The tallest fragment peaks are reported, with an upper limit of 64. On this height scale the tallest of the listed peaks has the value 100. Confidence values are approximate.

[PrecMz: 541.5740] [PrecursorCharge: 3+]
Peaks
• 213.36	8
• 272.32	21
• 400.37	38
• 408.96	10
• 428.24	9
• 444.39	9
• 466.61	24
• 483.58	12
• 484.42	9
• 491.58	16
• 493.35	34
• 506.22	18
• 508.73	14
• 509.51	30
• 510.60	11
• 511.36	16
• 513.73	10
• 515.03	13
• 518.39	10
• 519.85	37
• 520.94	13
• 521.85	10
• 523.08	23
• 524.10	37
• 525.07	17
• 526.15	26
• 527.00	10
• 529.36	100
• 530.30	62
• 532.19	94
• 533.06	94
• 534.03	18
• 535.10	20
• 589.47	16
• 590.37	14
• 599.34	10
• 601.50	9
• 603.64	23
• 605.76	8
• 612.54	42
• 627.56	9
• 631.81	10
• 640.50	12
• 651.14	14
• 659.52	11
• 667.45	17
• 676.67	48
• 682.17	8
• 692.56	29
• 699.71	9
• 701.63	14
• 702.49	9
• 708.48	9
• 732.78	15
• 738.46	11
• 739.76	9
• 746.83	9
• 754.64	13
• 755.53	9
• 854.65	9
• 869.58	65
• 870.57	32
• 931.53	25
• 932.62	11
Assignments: 272.32 y2 | 400.37 y3 | 408.96 b6(2+) | 444.39 b3 | 511.36 y4-18 | 526.15 y8(2+) | 529.36 y4 | 612.54 b9(2+) | 676.67 b10(2+) | 692.56 y5 | 931.53 b7 | 932.62 b7+i
Top hit: KWEEQDDYEQPR
Confidence: 0.99
Formula: C70H99N19O26
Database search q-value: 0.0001
Precursor neutral mass: 1621.700 Da

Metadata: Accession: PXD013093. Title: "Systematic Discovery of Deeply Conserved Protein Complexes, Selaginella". The sample was obtained from Selaginella moellendorffii. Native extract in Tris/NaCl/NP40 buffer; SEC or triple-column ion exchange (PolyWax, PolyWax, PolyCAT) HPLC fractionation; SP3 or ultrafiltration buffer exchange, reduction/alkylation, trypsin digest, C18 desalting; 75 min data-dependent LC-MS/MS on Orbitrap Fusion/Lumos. Recorded for this sample: run type: fraction series; material: green tissue; extract: native protein extract, size exclusion chromatography; fraction: SEC fraction 20. Enzyme used for proteolysis: trypsin. The data come from Orbitrap Fusion Lumos. Fragment masses are of low resolution, good to about 0.5 m/z.